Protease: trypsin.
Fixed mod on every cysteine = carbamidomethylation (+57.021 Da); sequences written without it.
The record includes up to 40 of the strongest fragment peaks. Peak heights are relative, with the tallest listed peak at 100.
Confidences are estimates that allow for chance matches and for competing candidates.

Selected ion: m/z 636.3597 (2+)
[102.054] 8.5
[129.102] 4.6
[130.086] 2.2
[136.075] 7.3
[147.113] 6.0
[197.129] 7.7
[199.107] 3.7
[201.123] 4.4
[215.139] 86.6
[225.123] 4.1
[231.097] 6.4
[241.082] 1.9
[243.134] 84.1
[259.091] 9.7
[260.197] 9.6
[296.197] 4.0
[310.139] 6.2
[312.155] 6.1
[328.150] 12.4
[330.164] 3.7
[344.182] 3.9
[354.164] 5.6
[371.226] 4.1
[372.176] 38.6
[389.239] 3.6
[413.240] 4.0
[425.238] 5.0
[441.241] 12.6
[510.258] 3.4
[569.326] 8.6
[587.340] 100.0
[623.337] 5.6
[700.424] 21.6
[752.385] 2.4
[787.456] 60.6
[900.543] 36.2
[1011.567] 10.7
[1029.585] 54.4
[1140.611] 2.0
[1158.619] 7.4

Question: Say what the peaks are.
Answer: y1 +K = 147.113 | y2 +L = 260.197 | y3 +E = 389.239 | y5 +PT = 587.340 | y6 +L = 700.424 | y7 +S = 787.456 | y8 +L = 900.543 | y9 +E = 1029.585 | y10 +E = 1158.619 | b2 +LE = 243.134 | b3 +E = 372.176 | y1-H2O = 129.102 | y1-NH3 = 130.086 | y3-H2O = 371.226 | y5-H2O = 569.326 | y9-H2O = 1011.567 | y10-H2O = 1140.611 | b2-H2O = 225.123 | b3-H2O = 354.164 | a2 = 215.139 | a3 = 344.182 | int. PT = 199.107 | int. LS = 201.123 | int. TE = 231.097 | int. EE-H2O = 241.082 | int. EE = 259.091 | int. PTE-H2O = 310.139 | int. ELS-H2O = 312.155 | int. PTE = 328.150 | int. ELS = 330.164 | imm E = 102.054

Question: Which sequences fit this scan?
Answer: {"LEELSLPTELK": "99%"}

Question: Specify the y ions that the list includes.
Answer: y1, y2, y3, y5, y6, y7, y8, y9 and y10.

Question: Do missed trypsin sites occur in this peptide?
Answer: There are none.